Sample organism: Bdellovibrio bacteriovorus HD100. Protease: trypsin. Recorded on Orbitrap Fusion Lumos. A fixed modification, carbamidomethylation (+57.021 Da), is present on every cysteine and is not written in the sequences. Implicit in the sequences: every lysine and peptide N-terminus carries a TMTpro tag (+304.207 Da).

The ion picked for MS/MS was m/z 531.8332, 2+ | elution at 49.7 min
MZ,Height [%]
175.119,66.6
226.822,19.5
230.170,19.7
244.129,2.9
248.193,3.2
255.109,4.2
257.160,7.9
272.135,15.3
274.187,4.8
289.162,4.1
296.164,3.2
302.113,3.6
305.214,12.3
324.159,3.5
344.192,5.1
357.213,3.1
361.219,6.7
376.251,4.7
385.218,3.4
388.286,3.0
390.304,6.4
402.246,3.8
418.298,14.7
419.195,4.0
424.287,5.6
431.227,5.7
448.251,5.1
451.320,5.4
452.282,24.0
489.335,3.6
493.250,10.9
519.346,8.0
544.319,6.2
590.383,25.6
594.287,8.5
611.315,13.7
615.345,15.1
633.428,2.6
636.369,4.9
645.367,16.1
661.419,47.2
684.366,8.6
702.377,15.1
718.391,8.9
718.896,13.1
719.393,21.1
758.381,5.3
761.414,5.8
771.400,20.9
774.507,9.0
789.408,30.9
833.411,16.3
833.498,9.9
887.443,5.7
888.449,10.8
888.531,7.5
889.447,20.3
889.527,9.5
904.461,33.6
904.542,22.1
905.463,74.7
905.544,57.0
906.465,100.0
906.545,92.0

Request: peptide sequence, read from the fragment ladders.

The neutral mass is 1061.652 Da for the 2+ precursor at m/z 531.8332.

The y series goes from the C-terminus, and its starting value is water plus a proton (19.018):
y1 175.119: +156.101 = R
y2 289.162: +114.043 = N
y3 402.246: +113.084 = L/I
y5 544.319: +142.073 = perhaps A + A
y6 645.367: +101.048 = T
How far from the last y ion to MH+? 417.29 = L/I with the terminal +304.21

The b-ion series, read from the N-terminus, with a start of 1.007 (one proton):
b1 418.298: +417.291 = L/I with the terminal +304.21
b2 519.346: +101.048 = T
b3 590.383: +71.037 = A
b4 661.419: +71.036 = A
b5 774.507: +113.088 = L/I
Mass difference, last b ion to MH+ minus H2O: 270.14 = a gap that may be N + R (this step gives no order)

The spectrum matches LTAAINR, whose calculated mass is 1061.652 Da. The mass differences alone cannot distinguish L from I.

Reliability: firm, 98%
What each peak is: 175.119 y1; 244.129 internal TAA; 272.135 y2-NH3; 289.162 y2; 305.214 cleaved tag; 357.213 internal TAAI; 385.218 y3-NH3; 390.304 a1; 402.246 y3; 418.298 b1; 519.346 b2; 544.319 y5; 590.383 b3; 633.428 a4; 645.367 y6; 661.419 b4; 774.507 b5